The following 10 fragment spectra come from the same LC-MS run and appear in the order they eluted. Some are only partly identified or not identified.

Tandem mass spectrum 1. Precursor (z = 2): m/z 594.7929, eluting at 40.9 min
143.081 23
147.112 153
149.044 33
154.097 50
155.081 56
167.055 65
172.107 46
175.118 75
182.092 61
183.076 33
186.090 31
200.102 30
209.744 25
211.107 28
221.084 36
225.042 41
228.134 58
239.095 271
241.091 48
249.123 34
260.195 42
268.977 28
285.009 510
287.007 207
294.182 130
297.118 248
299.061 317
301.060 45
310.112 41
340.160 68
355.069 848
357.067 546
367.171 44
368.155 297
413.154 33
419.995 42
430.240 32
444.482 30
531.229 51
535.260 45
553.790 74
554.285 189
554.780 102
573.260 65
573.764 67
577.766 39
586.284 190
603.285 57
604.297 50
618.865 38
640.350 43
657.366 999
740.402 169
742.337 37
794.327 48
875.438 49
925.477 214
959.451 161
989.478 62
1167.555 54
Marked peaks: no assignments
Top hit: no reliable match

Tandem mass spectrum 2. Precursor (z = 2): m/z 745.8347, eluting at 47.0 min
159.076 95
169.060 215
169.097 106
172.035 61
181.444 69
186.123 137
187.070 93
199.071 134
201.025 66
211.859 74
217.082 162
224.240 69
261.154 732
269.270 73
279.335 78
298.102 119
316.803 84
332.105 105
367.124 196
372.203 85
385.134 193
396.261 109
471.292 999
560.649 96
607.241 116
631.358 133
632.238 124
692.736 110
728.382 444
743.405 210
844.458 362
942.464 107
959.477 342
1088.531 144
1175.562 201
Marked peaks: no assignments
Top hit: none found

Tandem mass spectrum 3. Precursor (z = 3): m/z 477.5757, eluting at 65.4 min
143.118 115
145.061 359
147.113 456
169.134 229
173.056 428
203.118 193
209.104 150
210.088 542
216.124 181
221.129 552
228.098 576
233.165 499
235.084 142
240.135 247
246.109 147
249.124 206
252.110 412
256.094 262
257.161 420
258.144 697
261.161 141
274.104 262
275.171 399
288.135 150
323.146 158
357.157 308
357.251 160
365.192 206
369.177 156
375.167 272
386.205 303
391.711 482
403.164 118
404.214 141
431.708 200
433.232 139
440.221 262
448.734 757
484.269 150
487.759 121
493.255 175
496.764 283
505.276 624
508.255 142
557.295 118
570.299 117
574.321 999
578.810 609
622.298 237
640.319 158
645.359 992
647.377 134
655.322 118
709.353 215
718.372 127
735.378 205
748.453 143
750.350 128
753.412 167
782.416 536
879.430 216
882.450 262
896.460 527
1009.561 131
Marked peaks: 145.061 a2, 147.113 y1, 173.056 b2, 209.104 int(HA), 221.129 int(TF-CO), 233.165 int(FI-CO), 246.109 a3, 249.124 int(TF), 252.110 int(NH), 256.094 b3-H2O, 257.161 y2-H2O, 258.144 y2-NH3, 261.161 int(FI), 274.104 b3, 275.171 y2, 323.146 int(NHA), 365.192 int(INH), 386.205 y3-H2O, 391.711 y7^2, 403.164 b4-H2O, 404.214 y3, 440.221 y8-NH3^2, 448.734 y8^2, 496.764 y9-NH3^2, 505.276 y9^2, 557.295 y5-NH3, 570.299 y10-NH3^2, 574.321 y5, 578.810 y10^2, 645.359 y6, 782.416 y7, 879.430 y8-NH3, 896.460 y8
Top hit: DGTFINHAGLEQK selected as M+1
Conf.: probable, 90%
Share of listed intensity explained: 67%

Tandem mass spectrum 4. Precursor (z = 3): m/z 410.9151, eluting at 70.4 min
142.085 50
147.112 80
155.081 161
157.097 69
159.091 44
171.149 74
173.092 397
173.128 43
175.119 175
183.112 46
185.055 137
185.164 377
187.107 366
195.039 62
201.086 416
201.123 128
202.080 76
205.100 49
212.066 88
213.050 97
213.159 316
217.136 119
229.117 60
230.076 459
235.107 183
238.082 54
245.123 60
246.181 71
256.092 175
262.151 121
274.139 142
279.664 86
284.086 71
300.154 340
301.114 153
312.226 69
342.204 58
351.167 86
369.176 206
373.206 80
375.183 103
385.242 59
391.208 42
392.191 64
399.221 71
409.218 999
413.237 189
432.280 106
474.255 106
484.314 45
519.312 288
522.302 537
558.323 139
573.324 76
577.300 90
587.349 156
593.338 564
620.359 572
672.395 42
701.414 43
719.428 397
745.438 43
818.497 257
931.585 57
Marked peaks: no assignments
Top hit: none found

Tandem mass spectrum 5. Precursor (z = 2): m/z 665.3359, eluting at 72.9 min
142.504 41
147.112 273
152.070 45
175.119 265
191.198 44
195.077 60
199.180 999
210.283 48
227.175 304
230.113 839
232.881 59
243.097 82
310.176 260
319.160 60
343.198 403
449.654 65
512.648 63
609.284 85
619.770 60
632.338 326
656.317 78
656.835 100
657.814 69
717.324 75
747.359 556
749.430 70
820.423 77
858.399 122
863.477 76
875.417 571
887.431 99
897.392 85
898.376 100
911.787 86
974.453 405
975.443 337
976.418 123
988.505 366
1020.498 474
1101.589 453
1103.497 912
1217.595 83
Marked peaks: no assignments
Top hit: no confident match
Part of the spectrum fits: TQLLQDSVEAAR/2 at m/z 665.85, with 175.119 y1, 230.113 b2, 343.198 b3, 632.338 y6, 747.359 y7, 875.417 y8, 988.505 y9, 1101.589 y10

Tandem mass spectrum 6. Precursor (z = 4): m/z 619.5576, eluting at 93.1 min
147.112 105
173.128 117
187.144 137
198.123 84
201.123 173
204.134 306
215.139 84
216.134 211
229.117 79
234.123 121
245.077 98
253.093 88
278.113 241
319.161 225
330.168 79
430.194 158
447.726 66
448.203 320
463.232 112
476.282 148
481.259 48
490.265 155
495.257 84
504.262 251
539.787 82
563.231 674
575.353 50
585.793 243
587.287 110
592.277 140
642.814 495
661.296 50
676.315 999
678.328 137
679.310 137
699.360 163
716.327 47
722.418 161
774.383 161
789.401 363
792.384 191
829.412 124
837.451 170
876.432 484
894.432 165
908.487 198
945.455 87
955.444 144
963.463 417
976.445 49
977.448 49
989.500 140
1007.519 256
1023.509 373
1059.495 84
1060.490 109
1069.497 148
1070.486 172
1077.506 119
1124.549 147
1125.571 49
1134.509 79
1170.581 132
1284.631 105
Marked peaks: no assignments
Top hit: unidentified

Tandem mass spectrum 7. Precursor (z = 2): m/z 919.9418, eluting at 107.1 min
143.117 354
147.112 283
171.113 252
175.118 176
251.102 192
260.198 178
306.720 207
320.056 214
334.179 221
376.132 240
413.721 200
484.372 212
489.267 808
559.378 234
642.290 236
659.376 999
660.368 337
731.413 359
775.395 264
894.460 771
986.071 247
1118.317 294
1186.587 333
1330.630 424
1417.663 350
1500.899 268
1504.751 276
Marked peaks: no assignments
Top hit: no confident match

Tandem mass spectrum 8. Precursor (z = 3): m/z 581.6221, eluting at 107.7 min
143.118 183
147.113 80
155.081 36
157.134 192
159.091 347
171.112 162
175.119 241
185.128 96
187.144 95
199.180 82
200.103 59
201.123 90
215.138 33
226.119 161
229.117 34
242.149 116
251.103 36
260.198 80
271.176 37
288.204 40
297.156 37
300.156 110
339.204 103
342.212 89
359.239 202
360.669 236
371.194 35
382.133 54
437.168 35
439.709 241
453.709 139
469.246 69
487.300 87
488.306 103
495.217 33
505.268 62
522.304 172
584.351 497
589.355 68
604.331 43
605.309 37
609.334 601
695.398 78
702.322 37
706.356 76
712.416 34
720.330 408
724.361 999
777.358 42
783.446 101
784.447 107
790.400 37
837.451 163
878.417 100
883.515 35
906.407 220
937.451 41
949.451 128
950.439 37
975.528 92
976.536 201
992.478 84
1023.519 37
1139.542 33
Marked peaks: 157.134 int(AL-CO), 159.091 imm. W, 175.119 y1, 185.128 int(AL), 201.123 int(ID-CO), 226.119 b2, 229.117 int(ID), 242.149 int(QL), 251.103 int(SY), 271.176 y2-NH3, 288.204 y2, 339.204 b3, 342.212 y3-NH3, 359.239 y3, 360.669 b6^2, 382.133 int(HED), 437.168 int(DSYA), 453.709 b7^2, 495.217 int(LHED), 522.304 y4, 605.309 b5, 609.334 y5, 702.322 b6-H2O, 706.356 y6-H2O, 720.330 b6, 724.361 y6, 837.451 y7, 878.417 a7, 906.407 b7, 1023.519 y8
Top hit: PQLHEDWIDSYALR
Conf.: probable, 90%
Share of listed intensity explained: 62%

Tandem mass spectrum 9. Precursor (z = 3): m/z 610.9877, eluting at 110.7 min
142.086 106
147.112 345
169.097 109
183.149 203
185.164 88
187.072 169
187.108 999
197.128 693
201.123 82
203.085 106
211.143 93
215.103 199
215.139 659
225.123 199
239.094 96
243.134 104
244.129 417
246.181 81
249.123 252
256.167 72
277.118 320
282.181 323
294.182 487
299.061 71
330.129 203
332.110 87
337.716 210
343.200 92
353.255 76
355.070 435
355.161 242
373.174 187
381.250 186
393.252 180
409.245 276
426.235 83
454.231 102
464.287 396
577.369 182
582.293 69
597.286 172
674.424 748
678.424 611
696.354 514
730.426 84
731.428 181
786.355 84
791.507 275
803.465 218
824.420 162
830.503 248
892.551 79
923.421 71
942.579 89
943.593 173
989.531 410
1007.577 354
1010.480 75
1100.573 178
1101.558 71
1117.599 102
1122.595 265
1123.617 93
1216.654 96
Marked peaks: no assignments
Top hit: not identified
Part of the spectrum fits: VDDTLGLVYVK/2 at m/z 611.34, with 147.112 y1, 215.103 b2, 246.181 y2, 330.129 b3, 409.245 y3, 791.507 y7, 892.551 y8, 1007.577 y9

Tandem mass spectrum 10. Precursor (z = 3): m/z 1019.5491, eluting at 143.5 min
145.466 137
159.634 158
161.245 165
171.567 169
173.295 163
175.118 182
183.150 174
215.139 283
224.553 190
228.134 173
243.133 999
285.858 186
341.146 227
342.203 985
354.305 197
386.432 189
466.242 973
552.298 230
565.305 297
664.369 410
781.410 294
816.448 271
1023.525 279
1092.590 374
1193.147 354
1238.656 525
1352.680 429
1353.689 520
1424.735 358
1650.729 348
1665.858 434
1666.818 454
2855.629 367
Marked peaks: no assignments
Top hit: unidentified

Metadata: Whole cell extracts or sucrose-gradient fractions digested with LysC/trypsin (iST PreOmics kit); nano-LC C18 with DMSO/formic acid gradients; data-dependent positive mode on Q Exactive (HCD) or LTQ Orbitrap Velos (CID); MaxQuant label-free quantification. The sample: organism: Bdellovibrio bacteriovorus; material: cells; extract: whole cell extract; method: Q Exactive, HCD, 120 min gradient. The protease here was trypsin. Which fragmentation method? HCD.